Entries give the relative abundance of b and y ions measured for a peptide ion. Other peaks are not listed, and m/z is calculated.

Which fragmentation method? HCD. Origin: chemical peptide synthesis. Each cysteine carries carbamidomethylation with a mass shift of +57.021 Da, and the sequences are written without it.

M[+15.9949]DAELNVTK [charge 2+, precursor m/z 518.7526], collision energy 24
	774.436 100 y7
	703.398 85 y6
	263.070 78 b2
	574.356 71 y5
	248.160 56 y2
	461.272 51 y4
	889.463 43 y8
	334.107 38 b3
	147.113 30 y1
	463.149 27 b4
	789.345 22 b7
	347.229 14 y3
	690.276 11 b6
	576.233 7 b5

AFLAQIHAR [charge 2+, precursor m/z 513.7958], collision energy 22
	404.743 100 y7^2+
	695.395 74 y6
	219.113 59 b2
	808.479 51 y7
	624.358 47 y5
	332.197 41 b3
	383.215 32 y3
	496.299 32 y4
	478.277 25 y8^2+
	348.201 23 y6^2+
	246.156 16 y2
	403.234 16 b4
	531.293 12 b5
	781.436 10 b7
	644.377 9 b6
	175.119 8 y1
	852.473 5 b8
	312.682 2 y5^2+
	955.547 1 y8

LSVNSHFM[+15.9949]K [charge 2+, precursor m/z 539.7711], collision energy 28
	483.229 100 y8^2+
	779.350 81 y6
	439.713 72 y7^2+
	878.419 54 y7
	201.123 50 b2
	965.451 45 y8
	665.308 32 y5
	441.217 24 y3
	578.276 19 y4
	390.179 18 y6^2+
	294.148 15 y2
	147.113 14 y1
	932.429 10 b8
	785.394 9 b7
	638.326 7 b6
	414.235 5 b4
	300.192 3 b3
	501.267 1 b5

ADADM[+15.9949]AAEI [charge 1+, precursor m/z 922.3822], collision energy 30
	520.171 100 b5
	591.208 94 b6
	662.245 65 b7
	373.135 43 b4
	791.288 23 b8
	258.108 13 b3
	187.071 11 b2

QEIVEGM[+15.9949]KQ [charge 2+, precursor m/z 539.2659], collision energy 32
	608.271 100 y5
	479.228 97 y4
	707.339 90 y6
	258.108 89 b2
	275.171 78 y2
	820.423 72 y7
	371.193 42 b3
	147.076 36 y1

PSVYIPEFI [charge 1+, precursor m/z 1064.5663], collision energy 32
	447.224 100 b4
	284.160 67 b3
	505.266 53 y4
	279.170 22 y2
	560.308 18 b5
	185.092 11 b2
	618.350 5 y5
	933.472 5 b8

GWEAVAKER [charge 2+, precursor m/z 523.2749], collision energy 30
	244.108 100 b2
	802.442 99 y7
	673.399 84 y6
	503.294 63 y4
	602.362 52 y5
	373.151 30 b3
	401.725 25 y7^2+
	444.188 20 b4
	337.203 14 y6^2+
	432.257 14 y3
	175.119 13 y1
	494.764 10 y8^2+
	304.162 8 y2
	543.256 5 b5
	301.685 3 y5^2+
	871.431 3 b8
	614.293 2 b6

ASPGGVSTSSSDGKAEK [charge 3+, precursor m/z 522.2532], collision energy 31
	703.842 100 y15^2+
	655.315 74 y14^2+
	159.076 32 b2
	734.368 32 y7
	908.432 32 y9
	548.759 29 y11^2+
	626.804 26 y13^2+
	147.113 23 y1
	1096.512 23 y11
	532.309 19 y5
	647.336 19 y6
	821.400 19 y8
	266.658 13 y5^2+
	411.204 13 y8^2+
	454.720 13 y9^2+
	347.193 10 y3
	367.688 10 y7^2+
	505.243 10 y10^2+
	370.172 6 b5
	598.294 6 y12^2+
	1009.480 6 y10

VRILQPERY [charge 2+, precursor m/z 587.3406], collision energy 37
	610.404 100 b5
	918.504 62 y7
	564.278 57 y4
	805.420 52 y6
	836.499 42 b7
	338.182 31 y2
	256.177 30 b2
	692.336 30 y5
	482.345 27 b4
	496.804 19 b8^2+
	182.081 15 y1
	369.261 9 b3
	305.705 8 b5^2+
	537.806 8 y8^2+
	354.232 2 b6^2+
	467.225 2 y3
	707.456 2 b6

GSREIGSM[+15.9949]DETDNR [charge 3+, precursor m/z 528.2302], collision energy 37
	289.162 100 y2
	505.237 60 y4
	749.306 51 y6
	600.310 33 b6
	687.342 31 b7
	634.279 29 y5
	543.289 23 b5
	430.204 21 b4
	404.189 18 y3
	175.119 12 y1
	301.162 7 b3
	949.404 6 b9
	145.061 3 b2
	834.377 3 b8
	475.206 1 b9^2+
	896.341 1 y7

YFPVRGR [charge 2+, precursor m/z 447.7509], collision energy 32
	292.685 100 y5^2+
	584.363 90 y5
	366.219 41 y6^2+
	175.119 13 y1
	311.139 11 b2
	232.140 8 y2
	731.431 7 y6
	487.310 4 y4
	388.242 3 y3
	663.361 2 b5
	720.383 2 b6